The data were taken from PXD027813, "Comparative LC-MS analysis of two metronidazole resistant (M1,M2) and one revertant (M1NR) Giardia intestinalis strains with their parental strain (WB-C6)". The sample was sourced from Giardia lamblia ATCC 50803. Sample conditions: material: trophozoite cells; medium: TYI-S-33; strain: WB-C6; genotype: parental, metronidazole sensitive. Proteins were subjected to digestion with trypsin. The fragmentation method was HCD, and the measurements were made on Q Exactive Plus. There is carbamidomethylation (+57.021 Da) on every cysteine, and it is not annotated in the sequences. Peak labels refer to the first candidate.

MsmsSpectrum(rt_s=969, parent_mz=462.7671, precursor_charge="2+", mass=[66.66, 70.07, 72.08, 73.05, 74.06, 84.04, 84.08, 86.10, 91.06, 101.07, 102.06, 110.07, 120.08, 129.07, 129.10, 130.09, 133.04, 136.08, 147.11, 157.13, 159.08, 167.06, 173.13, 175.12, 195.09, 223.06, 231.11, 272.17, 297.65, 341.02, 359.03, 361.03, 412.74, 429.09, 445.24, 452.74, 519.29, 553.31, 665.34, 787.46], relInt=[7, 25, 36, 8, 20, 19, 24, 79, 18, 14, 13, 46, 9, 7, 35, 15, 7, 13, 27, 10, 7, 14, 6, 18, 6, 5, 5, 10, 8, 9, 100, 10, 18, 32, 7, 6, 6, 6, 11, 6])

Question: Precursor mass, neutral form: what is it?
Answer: Taking the proton mass 1.00728 off the m/z and then multiplying by 2 gives 923.520 Da.

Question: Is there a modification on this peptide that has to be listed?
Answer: No modification to report.

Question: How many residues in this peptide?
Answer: 9 residues in total.

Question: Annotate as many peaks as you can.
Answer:
m/z 147.11: y1
m/z 787.46: y8
m/z 195.09: b2
m/z 297.65: b6(2+)
m/z 665.34: b7
m/z 129.10: y1-H2O
m/z 130.09: y1-NH3
m/z 84.04: imm Q-NH3
m/z 84.08: imm K-NH3
m/z 86.10: imm L/I
m/z 101.07: imm Q
m/z 110.07: imm H

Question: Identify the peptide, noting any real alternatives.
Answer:
1) HGASLQAIK 99%

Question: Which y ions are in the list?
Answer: y1 and y8.

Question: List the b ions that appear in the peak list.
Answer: b2, b6 and b7.

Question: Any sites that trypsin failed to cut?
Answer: No.